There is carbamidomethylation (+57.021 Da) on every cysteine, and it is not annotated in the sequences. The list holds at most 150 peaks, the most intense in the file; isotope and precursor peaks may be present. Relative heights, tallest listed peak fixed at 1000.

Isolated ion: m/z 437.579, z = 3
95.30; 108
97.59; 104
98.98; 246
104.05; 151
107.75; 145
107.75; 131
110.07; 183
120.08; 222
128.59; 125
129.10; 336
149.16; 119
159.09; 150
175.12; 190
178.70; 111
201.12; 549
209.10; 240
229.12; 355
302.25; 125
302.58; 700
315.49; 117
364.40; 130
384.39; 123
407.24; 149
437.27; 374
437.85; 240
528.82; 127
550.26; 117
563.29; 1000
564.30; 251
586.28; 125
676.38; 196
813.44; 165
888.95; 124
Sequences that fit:
- VEVVAHIPFSGR	90%
Mods: none; Formula: C60H95N17O16; Calculated mass: 1309.7143 Da; Share of listed intensity explained: 46%; Backbone bonds with an ion: 5 of 11; Species: Aspergillus brasiliensis; Precursor neutral mass: 1309.715 Da; Residues whose order the peaks leave open: V1-E2, V3-A5, P8-G11
Peak identities: 110.07 (imm(H)); 120.08 (imm(F)); 175.12 (y1); 201.12 (a2); 209.10 (internal AH); 229.12 (b2); 407.24 (internal VVAH); 563.29 (y5); 564.30 (y5 isotope); 676.38 (y6); 813.44 (y7)

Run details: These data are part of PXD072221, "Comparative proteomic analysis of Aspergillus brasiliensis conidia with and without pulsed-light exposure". Organism(s): Aspergillus brasiliensis CBS 101740. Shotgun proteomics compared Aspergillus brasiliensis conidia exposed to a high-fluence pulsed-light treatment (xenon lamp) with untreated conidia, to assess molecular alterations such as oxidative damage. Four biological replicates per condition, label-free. Sample conditions: strain: CBS 101740; material: conidia; treatment: untreated control; dose: 0 J/cm2. The enzyme used for digestion was trypsin. Acquired on Q Exactive HF.